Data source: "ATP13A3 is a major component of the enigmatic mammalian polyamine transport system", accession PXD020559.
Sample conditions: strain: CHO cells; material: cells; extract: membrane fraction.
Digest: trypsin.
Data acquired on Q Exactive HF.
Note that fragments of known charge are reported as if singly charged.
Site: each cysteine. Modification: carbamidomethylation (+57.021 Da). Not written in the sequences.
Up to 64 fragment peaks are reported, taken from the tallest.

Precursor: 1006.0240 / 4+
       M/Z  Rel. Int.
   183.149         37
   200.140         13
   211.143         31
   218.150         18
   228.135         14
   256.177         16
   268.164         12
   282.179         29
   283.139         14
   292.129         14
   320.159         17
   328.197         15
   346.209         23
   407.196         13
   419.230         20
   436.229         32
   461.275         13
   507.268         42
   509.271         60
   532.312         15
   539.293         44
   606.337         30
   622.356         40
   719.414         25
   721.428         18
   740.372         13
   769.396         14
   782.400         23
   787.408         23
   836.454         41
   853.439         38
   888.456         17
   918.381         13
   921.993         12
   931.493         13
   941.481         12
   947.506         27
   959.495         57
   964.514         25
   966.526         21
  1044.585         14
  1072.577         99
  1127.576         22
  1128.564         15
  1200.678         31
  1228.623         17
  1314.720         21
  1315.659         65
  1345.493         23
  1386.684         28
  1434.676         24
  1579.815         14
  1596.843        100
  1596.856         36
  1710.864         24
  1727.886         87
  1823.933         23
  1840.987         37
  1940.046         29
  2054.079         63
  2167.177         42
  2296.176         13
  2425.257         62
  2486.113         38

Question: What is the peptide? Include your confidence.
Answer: {"RVPADTFTALKNPNAMLVNLEEPLASTYQDVLYQAK": "firm, 99%"}

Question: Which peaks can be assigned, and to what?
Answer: 183.149 (internal PL-CO) | 200.140 (y2-H2O+) | 211.143 (internal PL) | 218.150 (y2+) | 228.135 (internal NL) | 256.177 (b2+) | 268.164 (internal VPA) | 282.179 (internal PLA) | 283.139 (internal PNA) | 292.129 (internal YQ) | 320.159 (internal FTA) | 328.197 (y3-H2O+) | 346.209 (y3+) | 509.271 (y4+) | 539.293 (b5+) | 622.356 (y5+) | 721.428 (y6+) | 769.396 (b7-H2O+) | 787.408 (b7+) | 836.454 (y7+) | 888.456 (b8+) | 941.481 (b9-H2O+) | 959.495 (b9+) | 964.514 (y8+) | 1044.585 (a10+) | 1072.577 (b10+) | 1127.576 (y9+) | 1200.678 (b11+) | 1228.623 (y10+) | 1314.720 (b12+) | 1315.659 (y11+) | 1386.684 (y12+) | 1579.815 (b15-NH3+) | 1596.843 (b15+) | 1710.864 (b16-NH3+) | 1727.886 (b16+) | 1823.933 (b17-NH3+) | 1840.987 (b17+) | 1940.046 (b18+) | 2054.079 (b19+) | 2167.177 (b20+) | 2425.257 (b22+)

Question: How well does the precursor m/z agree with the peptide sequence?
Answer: The theoretical m/z is 1006.0239, which gives an error of +0.1 ppm.